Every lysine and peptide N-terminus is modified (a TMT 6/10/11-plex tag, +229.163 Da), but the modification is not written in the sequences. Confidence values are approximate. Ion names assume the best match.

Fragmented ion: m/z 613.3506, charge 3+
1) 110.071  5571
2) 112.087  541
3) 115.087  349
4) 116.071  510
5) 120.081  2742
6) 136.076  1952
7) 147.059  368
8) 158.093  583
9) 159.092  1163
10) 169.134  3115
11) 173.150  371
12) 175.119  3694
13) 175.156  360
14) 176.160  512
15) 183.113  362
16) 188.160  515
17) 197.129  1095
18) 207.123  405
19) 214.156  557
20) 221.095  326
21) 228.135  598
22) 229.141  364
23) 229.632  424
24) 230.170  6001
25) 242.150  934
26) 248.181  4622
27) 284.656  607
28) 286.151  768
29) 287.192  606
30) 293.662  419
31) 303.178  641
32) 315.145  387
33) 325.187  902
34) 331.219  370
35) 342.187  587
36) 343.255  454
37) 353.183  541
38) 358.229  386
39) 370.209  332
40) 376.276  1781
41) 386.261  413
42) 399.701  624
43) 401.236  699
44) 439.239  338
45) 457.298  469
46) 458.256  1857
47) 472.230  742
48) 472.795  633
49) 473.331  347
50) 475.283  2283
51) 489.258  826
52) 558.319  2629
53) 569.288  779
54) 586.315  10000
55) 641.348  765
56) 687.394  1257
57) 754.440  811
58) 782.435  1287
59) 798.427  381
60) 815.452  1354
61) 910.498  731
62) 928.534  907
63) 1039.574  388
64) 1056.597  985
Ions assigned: {"y1": 175.119, "y2": 303.178, "y3": 489.258, "y5": 687.394, "y6": 815.452, "y7": 928.534, "y8": 1056.597, "b1": 287.192, "b2": 401.236, "b3": 458.256, "b4": 586.315, "b6": 782.435, "b7": 910.498, "y1-NH3": 158.093, "y2-NH3": 286.151, "y3-NH3": 472.230, "y6-NH3": 798.427, "y8-NH3": 1039.574, "b4-NH3": 569.288, "a4": 558.319, "a6": 754.440, "internal QPV": 325.187, "internal QLQ": 370.209, "imm R-NH3": 112.087, "imm W": 159.092, "whole tag": 230.170}
Candidate: GNGQPVQLQVVWQR
Match confidence: good
Modified residues: only the fixed ones; Chemical formula: C79[13C]4H133N24[15N]O22; Explained intensity: 52%; Protein: Exosome complex component 10 (EXOSC10, Q01780); Location: 459-472; Neutral mass: 1837.030 Da; Stretches of unproven order: P5-V6

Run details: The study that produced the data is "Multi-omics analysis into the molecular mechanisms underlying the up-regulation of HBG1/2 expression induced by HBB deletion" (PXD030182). The sample derives from Homo sapiens. FASP trypsin digestion, 6-plex TMT labelling, HPLC peptide fractionation, TiO2 phosphopeptide enrichment; nano-LC (EASY-nLC 1000) C18 gradient with formic acid/acetonitrile, Orbitrap Exploris 480, DDA top-15 HCD. Sample details: strain: HUDEP2; material: cells; mixed conditions: wild type and HBB knockout. Digestion: trypsin. The technique used to fragment the peptides was HCD.